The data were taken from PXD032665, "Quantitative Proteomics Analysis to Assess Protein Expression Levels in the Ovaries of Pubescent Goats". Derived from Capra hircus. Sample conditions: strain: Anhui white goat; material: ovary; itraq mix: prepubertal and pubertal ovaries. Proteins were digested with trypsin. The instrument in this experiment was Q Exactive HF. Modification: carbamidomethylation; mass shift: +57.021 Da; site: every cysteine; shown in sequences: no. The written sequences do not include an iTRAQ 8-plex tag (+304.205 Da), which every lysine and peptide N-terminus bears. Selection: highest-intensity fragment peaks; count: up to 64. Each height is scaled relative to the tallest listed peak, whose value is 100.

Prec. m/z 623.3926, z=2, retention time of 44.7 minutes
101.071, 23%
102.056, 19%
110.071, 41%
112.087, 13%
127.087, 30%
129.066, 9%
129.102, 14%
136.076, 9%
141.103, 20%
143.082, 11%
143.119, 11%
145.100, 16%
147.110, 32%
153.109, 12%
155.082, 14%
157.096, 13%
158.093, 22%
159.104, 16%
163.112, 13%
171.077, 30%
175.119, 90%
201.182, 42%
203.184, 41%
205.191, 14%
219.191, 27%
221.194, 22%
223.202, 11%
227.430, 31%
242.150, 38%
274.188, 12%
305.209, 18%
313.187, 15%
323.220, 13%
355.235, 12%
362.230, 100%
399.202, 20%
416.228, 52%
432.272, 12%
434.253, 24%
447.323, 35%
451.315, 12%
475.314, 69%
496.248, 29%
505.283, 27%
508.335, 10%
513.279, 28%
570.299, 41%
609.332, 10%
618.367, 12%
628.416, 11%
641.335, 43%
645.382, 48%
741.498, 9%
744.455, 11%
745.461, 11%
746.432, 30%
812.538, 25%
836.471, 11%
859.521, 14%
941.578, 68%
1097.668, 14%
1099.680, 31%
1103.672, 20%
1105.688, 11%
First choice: EAIQLIVR
Confidence: near certain, 99%
Elemental formula: C49[13C]7H100N15[15N]O15 | Mass error: -4.2 ppm | Explained intensity: 21% | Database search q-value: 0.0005 | From protein: Phosphoglucomutase-1 (PGM1, A0A452F6I3) | Organism: Capra hircus
What each peak is: 175.119: y1; 746.432: b4; 505.283: b2; 812.538: y7; 434.253: b1; 101.071: Imm-Q; 158.093: y1-NH3; 102.056: Imm-E; 859.521: b5; 112.087: Imm-R-NH3; 618.367: b3; 274.188: y2; 628.416: y5; 741.498: y6